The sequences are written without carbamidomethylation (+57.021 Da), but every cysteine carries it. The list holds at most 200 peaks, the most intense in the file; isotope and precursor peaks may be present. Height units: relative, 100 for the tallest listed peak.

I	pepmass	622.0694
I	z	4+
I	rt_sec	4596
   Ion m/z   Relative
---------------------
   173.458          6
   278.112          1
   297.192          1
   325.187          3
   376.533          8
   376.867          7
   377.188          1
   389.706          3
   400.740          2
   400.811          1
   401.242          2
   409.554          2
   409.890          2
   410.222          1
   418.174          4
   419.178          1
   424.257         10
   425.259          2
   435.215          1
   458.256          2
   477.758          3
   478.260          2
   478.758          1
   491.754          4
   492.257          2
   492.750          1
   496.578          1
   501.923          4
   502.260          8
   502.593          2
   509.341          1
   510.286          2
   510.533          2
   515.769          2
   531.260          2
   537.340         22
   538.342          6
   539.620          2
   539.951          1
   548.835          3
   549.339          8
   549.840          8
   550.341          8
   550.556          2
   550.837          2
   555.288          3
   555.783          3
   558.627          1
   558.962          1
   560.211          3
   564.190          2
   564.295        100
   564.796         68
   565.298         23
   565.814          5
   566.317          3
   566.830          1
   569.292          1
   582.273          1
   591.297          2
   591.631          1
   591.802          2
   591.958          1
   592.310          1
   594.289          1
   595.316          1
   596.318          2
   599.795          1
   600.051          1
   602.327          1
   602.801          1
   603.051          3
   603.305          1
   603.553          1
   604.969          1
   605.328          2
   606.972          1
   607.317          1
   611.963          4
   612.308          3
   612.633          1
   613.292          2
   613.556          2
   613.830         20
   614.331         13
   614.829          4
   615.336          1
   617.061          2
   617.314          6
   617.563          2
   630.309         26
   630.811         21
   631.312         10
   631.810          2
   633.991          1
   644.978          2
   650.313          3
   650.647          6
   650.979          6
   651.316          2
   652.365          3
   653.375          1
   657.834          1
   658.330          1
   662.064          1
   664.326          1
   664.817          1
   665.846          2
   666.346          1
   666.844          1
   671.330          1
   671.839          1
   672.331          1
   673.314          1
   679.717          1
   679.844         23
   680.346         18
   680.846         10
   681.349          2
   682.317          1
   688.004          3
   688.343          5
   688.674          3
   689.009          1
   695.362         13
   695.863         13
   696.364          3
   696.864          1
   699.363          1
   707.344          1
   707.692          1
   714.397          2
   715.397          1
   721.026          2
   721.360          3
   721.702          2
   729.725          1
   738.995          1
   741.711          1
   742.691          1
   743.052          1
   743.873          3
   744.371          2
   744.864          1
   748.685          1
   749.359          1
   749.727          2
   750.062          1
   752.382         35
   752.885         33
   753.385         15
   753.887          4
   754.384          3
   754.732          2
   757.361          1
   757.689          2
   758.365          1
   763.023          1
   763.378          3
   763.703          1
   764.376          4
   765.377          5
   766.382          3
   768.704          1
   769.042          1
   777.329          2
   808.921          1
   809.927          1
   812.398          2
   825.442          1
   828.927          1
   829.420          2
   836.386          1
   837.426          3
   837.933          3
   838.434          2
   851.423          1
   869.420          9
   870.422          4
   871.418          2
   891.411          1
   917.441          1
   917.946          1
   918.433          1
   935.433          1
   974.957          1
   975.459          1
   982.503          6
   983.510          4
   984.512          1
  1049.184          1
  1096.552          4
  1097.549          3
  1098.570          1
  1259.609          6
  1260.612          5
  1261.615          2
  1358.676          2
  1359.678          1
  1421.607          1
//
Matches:
1. PGAVVIDCGINYVPDDTKPNGRK 0.99
Elemental formula: C107H173N31O35S
Theoretical neutral mass: 2484.2431 Da
Explained intensity: 62%
Neutral mass: 2484.248 Da
Order not fixed by the main ion series: P1-V4, T17-K23
Matched peaks: 278.112 (internal NY), 297.192 (a4), 325.187 (b4), 376.533 (y10³⁺), 376.867 (y10³⁺ M+1), 400.740 (y7²⁺), 401.242 (y7²⁺ M+1), 409.554 (y11³⁺), 409.890 (y11³⁺ M+1), 410.222 (y11³⁺ M+2), 424.257 (b5), 425.259 (b5 M+1), 458.256 (y8²⁺), 501.923 (y13³⁺), 515.769 (y9²⁺), 537.340 (b6), 538.342 (b6 M+1), 539.620 (y14³⁺), 539.951 (y14³⁺ M+1), 555.288 (y10-H2O²⁺), 555.783 (y10-NH3²⁺), 558.627 (y15³⁺), 558.962 (y15³⁺ M+1), 564.295 (y10²⁺), 564.796 (y10²⁺ M+1), 565.298 (y10²⁺ M+2), 611.963 (y16³⁺), 613.830 (y11²⁺), 614.331 (y11²⁺ M+1), 614.829 (y11²⁺ M+2), 615.336 (y11²⁺ M+3), 650.313 (y17³⁺), 650.647 (y17³⁺ M+1), 650.979 (y17³⁺ M+2), 651.316 (y17³⁺ M+3), 652.365 (b7), 653.375 (b7 M+1), 688.004 (y18³⁺), 688.343 (y18³⁺ M+1), 688.674 (y18³⁺ M+2), 689.009 (y18³⁺ M+3), 695.362 (y12²⁺), 695.863 (y12²⁺ M+1), 696.364 (y12²⁺ M+2), 696.864 (y12²⁺ M+3), 721.026 (y19³⁺), 721.360 (y19³⁺ M+1), 743.873 (y13-NH3²⁺), 744.371 (y13-NH3²⁺ M+1), 752.382 (y13²⁺), 752.885 (y13²⁺ M+1), 753.385 (y13²⁺ M+2), 753.887 (y13²⁺ M+3), 808.921 (y14²⁺), 812.398 (b8), 828.927 (y15-NH3²⁺), 837.426 (y15²⁺), 837.933 (y15²⁺ M+1), 838.434 (y15²⁺ M+2), 869.420 (b9), 870.422 (b9 M+1), 871.418 (b9 M+2), 917.441 (y16²⁺), 917.946 (y16²⁺ M+1), 974.957 (y17²⁺), 975.459 (y17²⁺ M+1), 982.503 (b10), 983.510 (b10 M+1), 984.512 (b10 M+2), 1096.552 (b11), 1097.549 (b11 M+1), 1259.609 (b12), 1260.612 (b12 M+1), 1261.615 (b12 M+2), 1358.676 (b13), 1359.678 (b13 M+1)

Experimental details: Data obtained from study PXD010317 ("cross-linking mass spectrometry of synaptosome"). The sample was sourced from Mus musculus. The peptides come from proteins digested with trypsin. The peptide ions were fragmented by CID; the mass spectrometer was LTQ Orbitrap Elite.